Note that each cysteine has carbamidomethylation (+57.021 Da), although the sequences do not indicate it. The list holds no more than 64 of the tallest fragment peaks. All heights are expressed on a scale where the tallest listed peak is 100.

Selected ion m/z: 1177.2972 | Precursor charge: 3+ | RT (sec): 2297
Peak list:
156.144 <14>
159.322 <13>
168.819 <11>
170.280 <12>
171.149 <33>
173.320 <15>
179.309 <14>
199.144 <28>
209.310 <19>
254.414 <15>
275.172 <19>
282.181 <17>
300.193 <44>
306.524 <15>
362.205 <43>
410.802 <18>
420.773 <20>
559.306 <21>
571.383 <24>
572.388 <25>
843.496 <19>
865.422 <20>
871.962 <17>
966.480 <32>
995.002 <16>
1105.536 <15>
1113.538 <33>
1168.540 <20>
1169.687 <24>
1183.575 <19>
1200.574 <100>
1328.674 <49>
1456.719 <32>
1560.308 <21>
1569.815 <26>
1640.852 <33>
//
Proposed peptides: {"VVTLSGTKGVNIYNQTTLALQKSFTTSTDVSGAK": "strong"}
Molecular formula: C154H257N41O53
Theoretical neutral mass: 3528.8675 Da
Explained intensity: 62%
Backbone bonds with an ion: 14 of 33
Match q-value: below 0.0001
Source protein: LVIVD repeat protein (Fjoh_2960, A5FFN4)
Organism: Flavobacterium johnsoniae
Fragment matches: 275.172: y3; 362.205: y4; 865.422: y9; 966.480: y10; 1113.538: y11; 1200.574: y12; 1328.674: y13; 1456.719: y14; 1569.815: y15; 1640.852: y16; 199.144: b2; 300.193: b3; 843.496: b9; 1169.687: b12; 282.181: b3-H2O; 171.149: a2

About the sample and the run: This sample is of Flavobacterium johnsoniae UW101 origin. Sample details: strain: UW101; extract: SDS-PAGE gel bands, trypsin digest. The sample was digested using trypsin. Acquisition was done on Orbitrap Fusion Lumos.